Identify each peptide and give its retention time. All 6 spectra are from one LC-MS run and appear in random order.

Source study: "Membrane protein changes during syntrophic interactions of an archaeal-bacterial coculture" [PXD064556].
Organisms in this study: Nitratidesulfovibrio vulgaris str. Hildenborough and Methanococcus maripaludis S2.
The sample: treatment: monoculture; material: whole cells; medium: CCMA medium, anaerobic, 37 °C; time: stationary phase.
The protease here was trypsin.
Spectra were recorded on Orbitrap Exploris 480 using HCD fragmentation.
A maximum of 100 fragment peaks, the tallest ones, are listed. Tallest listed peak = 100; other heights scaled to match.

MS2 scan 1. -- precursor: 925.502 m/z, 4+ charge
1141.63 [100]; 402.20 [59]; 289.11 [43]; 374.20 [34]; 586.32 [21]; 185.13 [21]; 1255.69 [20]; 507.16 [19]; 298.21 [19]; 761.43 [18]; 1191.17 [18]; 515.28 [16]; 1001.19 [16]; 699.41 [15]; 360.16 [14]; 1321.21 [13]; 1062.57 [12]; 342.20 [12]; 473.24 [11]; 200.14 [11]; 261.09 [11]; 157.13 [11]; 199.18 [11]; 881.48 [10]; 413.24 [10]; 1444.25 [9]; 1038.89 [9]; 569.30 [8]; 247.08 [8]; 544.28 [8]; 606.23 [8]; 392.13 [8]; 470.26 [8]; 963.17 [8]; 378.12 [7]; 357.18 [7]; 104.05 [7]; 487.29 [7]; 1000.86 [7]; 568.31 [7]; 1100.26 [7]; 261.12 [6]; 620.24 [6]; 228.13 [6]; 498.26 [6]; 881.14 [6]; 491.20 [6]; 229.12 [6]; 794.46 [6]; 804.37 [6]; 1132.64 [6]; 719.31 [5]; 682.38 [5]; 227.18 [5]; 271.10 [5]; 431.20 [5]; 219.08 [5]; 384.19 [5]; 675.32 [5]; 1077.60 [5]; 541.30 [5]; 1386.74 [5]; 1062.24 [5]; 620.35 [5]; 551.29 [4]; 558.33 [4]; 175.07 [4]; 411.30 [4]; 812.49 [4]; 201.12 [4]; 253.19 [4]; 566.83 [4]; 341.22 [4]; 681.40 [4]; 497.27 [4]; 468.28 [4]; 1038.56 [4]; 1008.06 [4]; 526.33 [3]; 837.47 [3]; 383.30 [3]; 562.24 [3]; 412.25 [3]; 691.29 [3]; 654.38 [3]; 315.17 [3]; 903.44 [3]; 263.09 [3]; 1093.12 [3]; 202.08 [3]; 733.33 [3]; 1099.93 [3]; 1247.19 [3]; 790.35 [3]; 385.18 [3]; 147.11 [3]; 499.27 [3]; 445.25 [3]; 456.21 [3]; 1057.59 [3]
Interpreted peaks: 147.11 -> y1, 620.35 -> y5, 566.83 -> y9++, 1008.06 -> y16++, 1057.59 -> y17++, 1093.12 -> y18++, 1141.63 -> y19++, 761.43 -> y19+++, 1191.17 -> y20++, 794.46 -> y20+++, 1255.69 -> y21++, 837.47 -> y21+++, 1321.21 -> y22++, 881.14 -> y22+++, 1386.74 -> y23++, 1444.25 -> y24++, 963.17 -> y24+++, 1000.86 -> y25+++, 1038.56 -> y26+++, 1062.24 -> y27+++, 1099.93 -> y28+++, 175.07 -> b2, 289.11 -> b3, 402.20 -> b4, 515.28 -> b5, 586.32 -> b6, 699.41 -> b7, 812.49 -> b8, 1247.19 -> y21-NH3++, 271.10 -> b3-H2O, 384.19 -> b4-H2O, 385.18 -> b4-NH3, 497.27 -> b5-H2O, 498.26 -> b5-NH3, 568.31 -> b6-H2O, 569.30 -> b6-NH3, 681.40 -> b7-H2O, 682.38 -> b7-NH3, 261.12 -> a3, 374.20 -> a4, 487.29 -> a5, 558.33 -> a6, 157.13 -> int IA-CO, 185.13 -> int IA, 199.18 -> int II-CO, 200.14 -> int NI-CO, 201.12 -> int ID-CO, 202.08 -> int SN, 219.08 -> int DM-CO, 227.18 -> int II, 228.13 -> int NI, 229.12 -> int ID, 247.08 -> int DM, 261.09 -> int ME, 263.09 -> int MM, 298.21 -> int IIA, 315.17 -> int SNI, 341.22 -> int NII, 342.20 -> int LID, 360.16 -> int IDM, 378.12 -> int DMM, 392.13 -> int MME, 411.30 -> int IIAL, 413.24 -> int ALID, 473.24 -> int LIDM, 491.20 -> int IDMM, 507.16 -> int DMME, 104.05 -> imm(M), 881.48 -> y22+++ iso1, 1001.19 -> y25+++ iso1, 1038.89 -> y26+++ iso1, 1062.57 -> y27+++ iso1, 1100.26 -> y28+++ iso1
Best hit: SSNIIALIDMMEVPAVQLQEIRDKIRDQMTLK
Posterior probability: 99%
Retention time: 55.6 min

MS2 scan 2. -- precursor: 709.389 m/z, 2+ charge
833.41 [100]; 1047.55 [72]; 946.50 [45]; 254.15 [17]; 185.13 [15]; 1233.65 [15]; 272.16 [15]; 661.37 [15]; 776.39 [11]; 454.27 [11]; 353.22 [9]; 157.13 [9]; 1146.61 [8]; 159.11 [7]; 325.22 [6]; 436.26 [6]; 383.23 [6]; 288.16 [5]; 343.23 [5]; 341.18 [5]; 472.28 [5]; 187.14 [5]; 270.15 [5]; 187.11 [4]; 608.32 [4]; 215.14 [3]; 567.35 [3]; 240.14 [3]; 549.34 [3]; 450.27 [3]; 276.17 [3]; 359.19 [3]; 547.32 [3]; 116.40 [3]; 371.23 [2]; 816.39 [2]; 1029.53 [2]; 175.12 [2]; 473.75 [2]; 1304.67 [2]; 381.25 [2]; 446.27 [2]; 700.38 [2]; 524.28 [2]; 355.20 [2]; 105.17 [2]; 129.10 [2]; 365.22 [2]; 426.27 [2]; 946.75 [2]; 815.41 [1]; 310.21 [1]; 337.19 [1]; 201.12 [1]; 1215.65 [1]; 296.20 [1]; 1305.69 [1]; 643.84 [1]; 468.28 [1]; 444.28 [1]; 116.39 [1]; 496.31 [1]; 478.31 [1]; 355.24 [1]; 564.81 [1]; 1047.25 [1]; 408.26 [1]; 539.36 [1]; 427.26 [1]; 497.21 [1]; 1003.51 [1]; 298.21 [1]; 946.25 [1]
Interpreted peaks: 175.12 -> y1, 276.17 -> y2, 446.27 -> y4, 547.32 -> y5, 661.37 -> y6, 776.39 -> y7, 833.41 -> y8, 946.50 -> y9, 473.75 -> y9++, 1047.55 -> y10, 524.28 -> y10++, 1146.61 -> y11, 1233.65 -> y12, 185.13 -> b2, 272.16 -> b3, 371.23 -> b4, 472.28 -> b5, 1029.53 -> b11, 815.41 -> y8-H2O, 816.39 -> y8-NH3, 564.81 -> y11-H2O++, 1215.65 -> y12-H2O, 608.32 -> y12-H2O++, 643.84 -> y13-H2O++, 254.15 -> b3-H2O, 353.22 -> b4-H2O, 454.27 -> b5-H2O, 567.35 -> b6-H2O, 157.13 -> a2, 343.23 -> a4, 444.28 -> a5, 700.38 -> p-H2O++, 159.11 -> int SV-CO, 187.11 -> int SV, 187.14 -> int TI-CO, 201.12 -> int VT, 215.14 -> int TI, 270.15 -> int SVT-H2O, 288.16 -> int SVT, 359.19 -> int ASVT
Best hit: LASVTIGDNTGITR
Posterior probability: 99%
Retention time: 22.8 min

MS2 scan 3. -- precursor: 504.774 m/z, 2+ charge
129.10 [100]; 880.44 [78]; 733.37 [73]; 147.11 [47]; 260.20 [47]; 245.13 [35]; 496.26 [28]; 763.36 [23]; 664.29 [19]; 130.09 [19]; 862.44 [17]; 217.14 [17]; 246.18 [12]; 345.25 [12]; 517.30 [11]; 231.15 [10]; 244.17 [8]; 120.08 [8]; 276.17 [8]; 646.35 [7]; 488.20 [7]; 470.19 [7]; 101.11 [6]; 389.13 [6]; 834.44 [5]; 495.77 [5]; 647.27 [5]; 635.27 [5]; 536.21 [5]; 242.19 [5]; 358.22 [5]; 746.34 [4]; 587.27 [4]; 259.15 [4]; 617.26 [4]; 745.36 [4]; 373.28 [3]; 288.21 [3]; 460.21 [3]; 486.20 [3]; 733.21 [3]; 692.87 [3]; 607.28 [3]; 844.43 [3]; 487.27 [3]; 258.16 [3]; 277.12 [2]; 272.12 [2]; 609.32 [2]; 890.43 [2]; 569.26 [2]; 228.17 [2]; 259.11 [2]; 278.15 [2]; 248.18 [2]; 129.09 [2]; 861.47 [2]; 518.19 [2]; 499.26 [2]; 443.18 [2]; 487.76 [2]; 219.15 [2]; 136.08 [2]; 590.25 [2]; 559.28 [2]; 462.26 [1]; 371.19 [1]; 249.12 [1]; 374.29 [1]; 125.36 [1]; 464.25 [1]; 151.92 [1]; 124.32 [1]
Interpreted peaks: 147.11 -> y1, 246.18 -> y2, 345.25 -> y3, 517.30 -> y5, 733.37 -> y7, 880.44 -> y8, 276.17 -> b2, 664.29 -> b6, 763.36 -> b7, 862.44 -> b8, 129.10 -> y1-H2O, 130.09 -> y1-NH3, 228.17 -> y2-H2O, 258.16 -> b2-H2O, 259.15 -> b2-NH3, 647.27 -> b6-NH3, 746.34 -> b7-NH3, 844.43 -> b8-H2O, 101.11 -> a1, 248.18 -> a2, 495.77 -> p-H2O++, 496.26 -> p-NH3++, 272.12 -> int GDV, 371.19 -> int GDVV, 389.13 -> int SEGD, 120.08 -> imm(F)
Best hit: KFSEGDVVK
Posterior probability: 99%
Retention time: 11.6 min

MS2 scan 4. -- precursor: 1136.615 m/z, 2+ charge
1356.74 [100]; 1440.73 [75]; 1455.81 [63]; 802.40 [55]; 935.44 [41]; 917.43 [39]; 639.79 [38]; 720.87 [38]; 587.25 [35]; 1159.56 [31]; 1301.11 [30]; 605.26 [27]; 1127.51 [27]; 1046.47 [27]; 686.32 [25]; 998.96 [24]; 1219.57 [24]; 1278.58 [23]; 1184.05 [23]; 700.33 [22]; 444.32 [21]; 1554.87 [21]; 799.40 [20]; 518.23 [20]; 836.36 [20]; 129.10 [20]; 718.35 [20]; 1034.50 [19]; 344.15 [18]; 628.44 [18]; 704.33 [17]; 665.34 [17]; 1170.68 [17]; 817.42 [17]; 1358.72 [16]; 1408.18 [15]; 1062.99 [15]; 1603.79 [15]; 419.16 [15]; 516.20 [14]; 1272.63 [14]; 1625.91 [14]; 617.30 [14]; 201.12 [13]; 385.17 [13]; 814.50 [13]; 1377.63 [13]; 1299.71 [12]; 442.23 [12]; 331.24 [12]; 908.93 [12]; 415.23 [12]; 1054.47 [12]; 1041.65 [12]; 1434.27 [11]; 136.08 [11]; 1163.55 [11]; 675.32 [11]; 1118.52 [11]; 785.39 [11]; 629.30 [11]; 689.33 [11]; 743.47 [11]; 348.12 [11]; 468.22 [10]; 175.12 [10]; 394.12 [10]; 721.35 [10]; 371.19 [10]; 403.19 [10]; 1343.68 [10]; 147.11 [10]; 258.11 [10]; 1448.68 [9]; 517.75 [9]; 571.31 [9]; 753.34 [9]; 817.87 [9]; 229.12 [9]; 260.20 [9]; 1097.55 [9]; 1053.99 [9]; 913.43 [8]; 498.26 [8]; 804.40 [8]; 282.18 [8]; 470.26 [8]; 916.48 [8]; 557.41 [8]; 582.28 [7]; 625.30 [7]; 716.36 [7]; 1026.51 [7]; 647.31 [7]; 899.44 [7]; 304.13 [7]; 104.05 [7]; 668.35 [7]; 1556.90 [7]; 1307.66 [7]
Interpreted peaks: 147.11 -> y1, 260.20 -> y2, 331.24 -> y3, 444.32 -> y4, 557.41 -> y5, 628.44 -> y6, 743.47 -> y7, 814.50 -> y8, 1041.65 -> y10, 1170.68 -> y11, 1299.71 -> y12, 1356.74 -> y13, 1455.81 -> y14, 1554.87 -> y15, 1625.91 -> y16, 201.12 -> b2, 647.31 -> b6, 718.35 -> b7, 817.42 -> b8, 916.48 -> b9, 129.10 -> y1-H2O, 282.18 -> b3-H2O, 498.26 -> b5-H2O, 629.30 -> b6-H2O, 700.33 -> b7-H2O, 799.40 -> b8-H2O, 1440.73 -> b14-H2O, 258.11 -> int ADA, 304.13 -> int TMA, 348.12 -> int DTM, 419.16 -> int DTMA, 104.05 -> imm(M)
Best hit: ISVDTMAVVGEENLADAILAIK
Posterior probability: 99%
Retention time: 55.9 min

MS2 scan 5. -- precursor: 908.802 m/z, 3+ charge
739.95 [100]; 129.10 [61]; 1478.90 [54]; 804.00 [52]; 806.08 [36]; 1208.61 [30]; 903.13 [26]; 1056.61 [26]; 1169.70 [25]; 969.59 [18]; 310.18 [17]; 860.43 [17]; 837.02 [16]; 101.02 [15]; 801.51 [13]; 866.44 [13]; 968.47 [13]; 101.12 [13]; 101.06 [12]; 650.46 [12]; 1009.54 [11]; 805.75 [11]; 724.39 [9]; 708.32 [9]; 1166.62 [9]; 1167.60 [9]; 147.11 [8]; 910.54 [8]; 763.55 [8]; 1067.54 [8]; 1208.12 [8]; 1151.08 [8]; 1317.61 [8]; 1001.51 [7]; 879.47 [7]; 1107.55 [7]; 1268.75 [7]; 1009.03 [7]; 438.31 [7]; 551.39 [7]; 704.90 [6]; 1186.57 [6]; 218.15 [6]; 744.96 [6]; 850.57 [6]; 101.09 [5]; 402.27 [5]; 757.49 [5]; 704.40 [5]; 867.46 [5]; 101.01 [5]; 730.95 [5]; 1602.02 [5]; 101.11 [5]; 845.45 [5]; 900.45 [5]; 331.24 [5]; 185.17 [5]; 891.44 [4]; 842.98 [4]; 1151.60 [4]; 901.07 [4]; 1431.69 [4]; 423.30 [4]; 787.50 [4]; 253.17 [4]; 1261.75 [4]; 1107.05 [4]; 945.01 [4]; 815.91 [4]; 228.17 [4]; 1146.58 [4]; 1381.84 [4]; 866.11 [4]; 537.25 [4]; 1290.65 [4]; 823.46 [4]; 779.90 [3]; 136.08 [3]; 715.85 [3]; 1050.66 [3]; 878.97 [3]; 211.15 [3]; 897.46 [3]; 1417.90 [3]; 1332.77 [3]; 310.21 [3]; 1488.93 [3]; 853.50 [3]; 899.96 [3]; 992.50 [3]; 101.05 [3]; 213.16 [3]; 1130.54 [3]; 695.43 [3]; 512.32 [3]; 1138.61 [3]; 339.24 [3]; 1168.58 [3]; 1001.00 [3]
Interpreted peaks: 147.11 -> y1, 310.18 -> y2, 708.32 -> y6, 992.50 -> y8, 1186.57 -> y10, 1317.61 -> y11, 715.85 -> y12++, 779.90 -> y13++, 878.97 -> y15++, 1001.00 -> y17++, 1107.05 -> y19++, 512.32 -> b4, 724.39 -> b6, 968.47 -> b8, 1067.54 -> b9, 1166.62 -> b10, 704.40 -> b12++, 945.01 -> b16++, 1009.03 -> b17++, 1208.12 -> b21++, 129.10 -> y1-H2O, 253.17 -> b2-NH3, 1138.61 -> a10, 903.13 -> p-NH3+++, 136.08 -> imm(Y), 704.90 -> b12++ iso1, 879.47 -> y15++ iso1, 1107.55 -> y19++ iso1
Best hit: LREIPDEDVVKIMGHRQPGEDYK
Posterior probability: 99%
Retention time: 24.0 min

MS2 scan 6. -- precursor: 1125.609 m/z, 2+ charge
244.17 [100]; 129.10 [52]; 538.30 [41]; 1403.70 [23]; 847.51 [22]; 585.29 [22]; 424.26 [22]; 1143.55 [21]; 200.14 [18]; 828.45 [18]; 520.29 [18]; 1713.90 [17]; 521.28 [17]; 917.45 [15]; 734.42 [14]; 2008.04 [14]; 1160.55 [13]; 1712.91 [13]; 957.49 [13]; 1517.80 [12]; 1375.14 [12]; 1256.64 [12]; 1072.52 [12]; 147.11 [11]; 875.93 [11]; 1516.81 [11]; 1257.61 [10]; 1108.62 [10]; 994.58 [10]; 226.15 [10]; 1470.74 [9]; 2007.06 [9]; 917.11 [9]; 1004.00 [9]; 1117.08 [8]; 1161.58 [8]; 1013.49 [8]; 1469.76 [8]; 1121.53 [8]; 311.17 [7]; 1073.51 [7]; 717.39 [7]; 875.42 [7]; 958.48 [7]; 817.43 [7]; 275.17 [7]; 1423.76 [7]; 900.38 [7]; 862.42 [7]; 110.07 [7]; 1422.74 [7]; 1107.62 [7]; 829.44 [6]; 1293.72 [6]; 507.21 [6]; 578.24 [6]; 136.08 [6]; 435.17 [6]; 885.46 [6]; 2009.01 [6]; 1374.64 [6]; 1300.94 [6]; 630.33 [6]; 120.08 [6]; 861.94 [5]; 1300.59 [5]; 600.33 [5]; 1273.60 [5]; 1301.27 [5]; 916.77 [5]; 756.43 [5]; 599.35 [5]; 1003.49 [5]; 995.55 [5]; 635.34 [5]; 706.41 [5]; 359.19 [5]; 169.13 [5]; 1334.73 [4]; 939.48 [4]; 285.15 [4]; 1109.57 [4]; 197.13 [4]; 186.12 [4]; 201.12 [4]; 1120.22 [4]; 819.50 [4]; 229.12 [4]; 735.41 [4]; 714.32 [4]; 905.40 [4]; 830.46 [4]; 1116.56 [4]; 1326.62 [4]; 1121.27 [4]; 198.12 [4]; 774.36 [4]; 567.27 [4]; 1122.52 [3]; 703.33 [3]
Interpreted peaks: 147.11 -> y1, 244.17 -> y2, 359.19 -> y3, 828.45 -> y8, 957.49 -> y9, 1072.52 -> y10, 1143.55 -> y11, 1256.64 -> y12, 1403.70 -> y13, 1516.81 -> y14, 1712.91 -> y16, 424.26 -> b4, 538.30 -> b5, 635.34 -> b6, 734.42 -> b7, 847.51 -> b8, 994.58 -> b9, 1293.72 -> b12, 1422.74 -> b13, 2007.06 -> b19, 129.10 -> y1-H2O, 226.15 -> y2-H2O, 939.48 -> y9-H2O, 520.29 -> b5-H2O, 521.28 -> b5-NH3, 717.39 -> b7-NH3, 197.13 -> a2, 1117.08 -> p-NH3++, 200.14 -> int AK, 201.12 -> int LD-CO, 229.12 -> int LD, 311.17 -> int NPV, 585.29 -> int PTGTLD, 120.08 -> imm(F), 1423.76 -> b13 iso1, 1517.80 -> y14 iso1, 1713.90 -> y16 iso1
Best hit: [Gln->pyro-Glu]-QIAKNPVIFLADEPTGTLDPK
Posterior probability: 99%
Retention time: 39.2 min